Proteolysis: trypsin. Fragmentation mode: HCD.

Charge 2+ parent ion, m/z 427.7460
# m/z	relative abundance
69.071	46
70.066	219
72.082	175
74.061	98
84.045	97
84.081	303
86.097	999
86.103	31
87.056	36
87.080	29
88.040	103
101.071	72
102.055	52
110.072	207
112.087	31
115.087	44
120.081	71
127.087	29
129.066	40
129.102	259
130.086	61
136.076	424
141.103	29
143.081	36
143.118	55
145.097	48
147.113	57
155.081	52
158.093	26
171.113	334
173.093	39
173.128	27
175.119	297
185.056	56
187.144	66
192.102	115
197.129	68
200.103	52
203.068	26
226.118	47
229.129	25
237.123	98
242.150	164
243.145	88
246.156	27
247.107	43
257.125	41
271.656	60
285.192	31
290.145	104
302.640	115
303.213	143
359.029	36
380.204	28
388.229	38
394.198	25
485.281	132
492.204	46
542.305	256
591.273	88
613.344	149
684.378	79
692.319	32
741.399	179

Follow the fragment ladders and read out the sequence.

A neutral mass of 853.477 Da follows from the precursor at m/z 427.7460 with charge 2+.

y ladder as read from the C-terminus, with water plus a proton (19.018) as the base:
y1 175.119: +156.101 = R
y2 246.156: +71.037 = A
y4 388.229: +142.073 = perhaps A + A
y5 485.281: +97.052 = P
y6 542.305: +57.024 = G
y7 613.344: +71.039 = A
y8 684.378: +71.034 = A
y9 741.399: +57.021 = G
From the last y ion up to MH+: 113.09 = L/I

b fragments, read from the N-terminus, starting with one proton (1.007):
b2 171.113: +170.106 = a gap that fits A + V, or G + L/I (order open)
b3 242.150: +71.037 = A

The steps fix LGAAGP[142.073]AR, where a mass stands for residues that they leave open. L = Leu or Ile.

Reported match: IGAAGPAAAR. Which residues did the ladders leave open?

142.073 Da is AA, whose residues add up to 142.074.
Total: 853.477 Da calculated, 853.477 Da from the precursor.

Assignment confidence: confident, 99%
What each peak is: 175.119 [y1], 246.156 [y2], 388.229 [y4], 485.281 [y5], 243.145 [y5++], 542.305 [y6], 271.656 [y6++], 613.344 [y7], 684.378 [y8], 741.399 [y9], 171.113 [b2], 242.150 [b3], 158.093 [y1-NH3], 229.129 [y2-NH3], 143.118 [a2], 101.071 [int. GA-CO], 115.087 [int. AA-CO], 127.087 [int. GP-CO], 129.066 [int. GA], 143.081 [int. AA], 155.081 [int. GP], 200.103 [int. GAA], 226.118 [int. AGP], 257.125 [int. GAAG], 70.066 [Imm-P], 86.097 [Imm-L/I], 112.087 [Imm-R-NH3]